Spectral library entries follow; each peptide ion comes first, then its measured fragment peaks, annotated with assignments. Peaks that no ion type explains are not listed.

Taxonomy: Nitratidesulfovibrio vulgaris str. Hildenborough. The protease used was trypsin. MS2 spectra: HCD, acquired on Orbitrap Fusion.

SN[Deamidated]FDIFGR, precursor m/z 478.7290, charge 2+
120.081 / 54 (immonium F)
158.093 / 6 (y1-NH3)
175.120 / 13 (y1)
185.057 / 4 (b2-H2O)
201.125 / 4 (int DI-CO)
203.067 / 29 (b2)
205.098 / 1 (int FG)
215.115 / 4 (y2-NH3)
229.119 / 4 (int DI)
232.141 / 13 (y2)
235.109 / 25 (int N[Deamidated]F-CO)
263.104 / 7 (int N[Deamidated]F)
322.141 / 15 (a3)
332.125 / 3 (b3-H2O)
350.136 / 1 (b3)
361.201 / 1 (y3-H2O)
362.184 / 11 (y3-NH3)
376.189 / 1 (int FDI)
378.132 / 10 (int N[Deamidated]FD)
379.210 / 38 (y3)
447.153 / 5 (b4-H2O)
465.162 / 6 (b4)
475.267 / 1 (y4-NH3)
492.295 / 51 (y4)
589.314 / 1 (y5-H2O)
590.299 / 2 (y5-NH3)
607.323 / 100 (y5)
754.392 / 29 (y6)
851.409 / 1 (y7-H2O)
869.421 / 11 (y7)
P(correct): 99%